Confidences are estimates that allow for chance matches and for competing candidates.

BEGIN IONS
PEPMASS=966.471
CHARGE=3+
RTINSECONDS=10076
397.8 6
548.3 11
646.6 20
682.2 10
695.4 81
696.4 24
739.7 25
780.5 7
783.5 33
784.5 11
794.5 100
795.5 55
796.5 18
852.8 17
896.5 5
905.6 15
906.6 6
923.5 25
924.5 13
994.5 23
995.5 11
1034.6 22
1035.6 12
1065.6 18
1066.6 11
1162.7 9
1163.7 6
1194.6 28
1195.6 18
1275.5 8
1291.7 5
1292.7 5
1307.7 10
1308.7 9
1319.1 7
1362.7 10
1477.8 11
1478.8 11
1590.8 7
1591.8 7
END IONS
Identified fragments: {"y8++": 397.8, "b3": 548.3, "b9++": 646.6, "b10++": 682.2, "b4": 695.4, "b4 iso1": 696.4, "b11++": 739.7, "y8": 794.5, "y8 iso1": 795.5, "b13++": 852.8, "b6": 905.6, "y9": 923.5, "y9 iso1": 924.5, "y10": 994.5, "y10 iso1": 995.5, "b7": 1034.6, "b7 iso1": 1035.6, "y11": 1065.6, "y11 iso1": 1066.6, "b8": 1162.7, "b8 iso1": 1163.7, "y12": 1194.6, "y12 iso1": 1195.6, "b22++": 1275.5, "b9": 1291.7, "b9 iso1": 1292.7, "y13": 1307.7, "y13 iso1": 1308.7, "b23++": 1319.1, "b10": 1362.7, "b11": 1477.8, "b11 iso1": 1478.8, "b12": 1590.8, "b12 iso1": 1591.8}
Proposed peptides:
  (tmt)-C(cam)SAFPLEQEADLIEAAEPGGPHSSR [0.99]
Formula: C121[13C]4H194N33[15N]O43S
Calculated monoisotopic mass: 2896.3864 Da
Matched intensity: 89%
Backbone bonds with an ion: 16 of 24
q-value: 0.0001
Species: Homo sapiens
Neutral mass: 2896.391 Da

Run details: The biological material was derived from Homo sapiens. Cleaved with trypsin. Fragment spectra were generated by CID and measured on Orbitrap Fusion Lumos. Fragment tolerance: 0.5 m/z.